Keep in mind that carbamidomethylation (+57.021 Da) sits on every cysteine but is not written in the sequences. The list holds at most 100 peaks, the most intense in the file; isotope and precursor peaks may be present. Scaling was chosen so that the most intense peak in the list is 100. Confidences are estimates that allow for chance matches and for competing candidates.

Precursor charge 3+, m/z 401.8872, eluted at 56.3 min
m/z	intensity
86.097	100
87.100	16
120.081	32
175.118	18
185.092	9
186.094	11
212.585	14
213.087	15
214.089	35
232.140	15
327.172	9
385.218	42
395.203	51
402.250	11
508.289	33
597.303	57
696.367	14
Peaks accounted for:
* 175.118 = y1
* 232.140 = y2
* 395.203 = y3
* 508.289 = y4
* 385.218 = b3
* 597.303 = b5
* 696.367 = b6
* 185.092 = int. DP-CO
* 213.087 = int. DP
* 86.097 = imm(L/I)
* 87.100 = imm(L/I) M+1
Possible sequences:
1. RLDPDVLYGR - 99%
Precursor mass error: -0.8 ppm; Stretches of unproven order: R1-D3, P4-D5

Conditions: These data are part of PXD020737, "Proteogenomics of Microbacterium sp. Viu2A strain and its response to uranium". Derived from Microbacterium sp. The sample: strain: Viu2A. The digest was prepared with trypsin. Tandem mass spectra were obtained on Q Exactive HF.